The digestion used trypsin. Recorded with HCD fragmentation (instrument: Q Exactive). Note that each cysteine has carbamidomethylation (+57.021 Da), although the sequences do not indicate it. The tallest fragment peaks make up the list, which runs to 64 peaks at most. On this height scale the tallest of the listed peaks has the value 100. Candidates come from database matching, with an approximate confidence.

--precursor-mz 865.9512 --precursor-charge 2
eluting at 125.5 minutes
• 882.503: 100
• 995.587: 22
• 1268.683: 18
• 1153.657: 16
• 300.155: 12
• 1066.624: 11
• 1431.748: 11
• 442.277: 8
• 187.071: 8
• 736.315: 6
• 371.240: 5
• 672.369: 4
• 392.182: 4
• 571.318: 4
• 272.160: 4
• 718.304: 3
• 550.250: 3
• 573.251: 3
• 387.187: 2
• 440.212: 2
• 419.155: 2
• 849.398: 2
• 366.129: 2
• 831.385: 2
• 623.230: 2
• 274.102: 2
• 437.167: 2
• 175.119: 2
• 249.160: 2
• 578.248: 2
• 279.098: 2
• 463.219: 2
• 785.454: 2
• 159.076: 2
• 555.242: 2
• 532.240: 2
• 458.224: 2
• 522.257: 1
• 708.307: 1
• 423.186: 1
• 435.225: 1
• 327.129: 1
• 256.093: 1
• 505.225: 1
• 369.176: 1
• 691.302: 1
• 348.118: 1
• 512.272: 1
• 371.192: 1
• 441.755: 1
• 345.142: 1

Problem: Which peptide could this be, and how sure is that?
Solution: GEIYDSALPLTEAPVR (99%)

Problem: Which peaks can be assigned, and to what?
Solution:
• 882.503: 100 y8
• 995.587: 22 y9
• 1268.683: 18 y12
• 1153.657: 16 y11
• 300.155: 12 b3
• 1066.624: 11 y10
• 1431.748: 11 y13
• 442.277: 8 y4
• 187.071: 8 b2
• 736.315: 6 b7
• 371.240: 5 y3
• 672.369: 4 y6
• 392.182: 4 int. IYD
• 571.318: 4 y5
• 272.160: 4 a3
• 718.304: 3 b7-H2O
• 550.250: 3 a5
• 573.251: 3 ?
• 387.187: 2 int. DSAL
• 440.212: 2 ?
• 419.155: 2 ?
• 849.398: 2 b8
• 366.129: 2 int. YDS
• 831.385: 2 b8-H2O
• 623.230: 2 ?
• 274.102: 2 int. DSA
• 437.167: 2 int. YDSA
• 175.119: 2 y1
• 249.160: 2 ?
• 578.248: 2 b5
• 279.098: 2 int. YD
• 463.219: 2 b4
• 785.454: 2 y7
• 159.076: 2 a2
• 555.242: 2 ?
• 532.240: 2 ?
• 458.224: 2 ?
• 522.257: 1 ?
• 708.307: 1 ?
• 423.186: 1 ?
• 435.225: 1 a4
• 327.129: 1 ?
• 256.093: 1 int. DSA-H2O
• 505.225: 1 ?
• 369.176: 1 ?
• 691.302: 1 ?
• 348.118: 1 int. YDS-H2O
• 512.272: 1 int. PLTEA
• 371.192: 1 ?
• 441.755: 1 y8++
• 345.142: 1 ?

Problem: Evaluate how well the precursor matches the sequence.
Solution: From the calculated m/z, 865.9516, an error of -0.5 ppm follows.

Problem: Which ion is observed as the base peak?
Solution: Ion: y8. m/z: 882.503. Corresponds to the last 8 residues (PLTEAPVR), charge 1+.

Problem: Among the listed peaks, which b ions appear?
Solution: b2, b3, b4, b5, b7 and b8.

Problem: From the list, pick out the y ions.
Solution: y1, y3, y4, y5, y6, y7, y8, y9, y10, y11, y12 and y13.